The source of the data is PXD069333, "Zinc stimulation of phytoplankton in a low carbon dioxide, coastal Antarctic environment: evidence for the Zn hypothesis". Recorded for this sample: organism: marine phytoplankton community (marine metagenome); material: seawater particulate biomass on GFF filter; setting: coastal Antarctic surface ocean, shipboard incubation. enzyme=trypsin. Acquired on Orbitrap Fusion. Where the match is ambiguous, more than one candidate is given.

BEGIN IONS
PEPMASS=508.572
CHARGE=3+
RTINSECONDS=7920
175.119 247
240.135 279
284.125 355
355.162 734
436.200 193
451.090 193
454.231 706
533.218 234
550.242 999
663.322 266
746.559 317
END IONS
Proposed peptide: DPAAVMFEINSC[Propionamide]R
Probability: 75%
Fragment ions: 175.119 -> y1; 240.135 -> internal PAA; 284.125 -> b3; 355.162 -> b4; 436.200 -> y3; 454.231 -> b5; 533.218 -> y4-NH3; 550.242 -> y4; 663.322 -> y5